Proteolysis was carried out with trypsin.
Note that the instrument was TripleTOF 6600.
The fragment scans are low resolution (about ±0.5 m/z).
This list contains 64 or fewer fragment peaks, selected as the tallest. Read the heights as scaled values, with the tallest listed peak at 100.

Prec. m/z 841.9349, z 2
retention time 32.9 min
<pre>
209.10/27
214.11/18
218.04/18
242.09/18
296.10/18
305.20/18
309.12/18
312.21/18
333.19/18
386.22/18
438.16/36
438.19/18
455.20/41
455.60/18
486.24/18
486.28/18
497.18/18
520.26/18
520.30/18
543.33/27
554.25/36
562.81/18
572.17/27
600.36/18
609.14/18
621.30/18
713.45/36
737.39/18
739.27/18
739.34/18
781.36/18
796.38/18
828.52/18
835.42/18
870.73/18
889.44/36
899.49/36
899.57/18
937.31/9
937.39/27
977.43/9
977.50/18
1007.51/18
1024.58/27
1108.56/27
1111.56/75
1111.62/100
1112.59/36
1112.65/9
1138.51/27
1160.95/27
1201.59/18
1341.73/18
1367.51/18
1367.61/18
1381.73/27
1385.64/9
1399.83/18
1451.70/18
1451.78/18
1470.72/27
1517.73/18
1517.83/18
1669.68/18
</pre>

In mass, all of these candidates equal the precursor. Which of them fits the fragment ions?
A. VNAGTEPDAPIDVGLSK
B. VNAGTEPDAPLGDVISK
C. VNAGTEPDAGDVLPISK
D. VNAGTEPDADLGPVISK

D fits best. Ion types: b and y; matched: 7 for A, 7 for B, 7 for C and 10 for D.

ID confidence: firm, 99%
Fragment assignments: 214.11 (b2), 543.33 (y5), 554.25 (b6-H2O), 572.17 (b6), 600.36 (y6), 713.45 (y7), 828.52 (y8), 899.49 (y9), 1111.62 (y11), 1112.59 (y11 isotope), 1341.73 (y13), 1451.70 (y15-H2O)